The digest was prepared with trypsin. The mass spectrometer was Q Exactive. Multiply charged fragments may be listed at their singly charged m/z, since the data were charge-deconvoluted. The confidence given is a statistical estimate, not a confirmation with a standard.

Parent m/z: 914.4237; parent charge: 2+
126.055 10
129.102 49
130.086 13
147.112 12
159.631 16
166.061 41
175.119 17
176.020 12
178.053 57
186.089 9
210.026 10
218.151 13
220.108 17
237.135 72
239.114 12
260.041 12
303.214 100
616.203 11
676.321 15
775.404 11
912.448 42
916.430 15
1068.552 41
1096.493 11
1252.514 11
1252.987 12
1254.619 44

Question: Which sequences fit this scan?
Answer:
1. GQDC(cam)IWGVHVEEDKR (confident, 99%)

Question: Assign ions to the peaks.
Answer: 175.119 -> y1; 186.089 -> b2; 237.135 -> int(VH); 303.214 -> y2; 676.321 -> y5; 775.404 -> y6; 912.448 -> y7; 1068.552 -> y9; 1254.619 -> y10

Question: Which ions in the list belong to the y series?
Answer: y1, y2, y5, y6, y7, y9 and y10.

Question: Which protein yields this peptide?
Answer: Seizure protein 6 homolog (SEZ6, Q53EL9), residues 616 to 630.

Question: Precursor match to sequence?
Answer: The theoretical m/z is 914.4258, which gives an error of -2.3 ppm.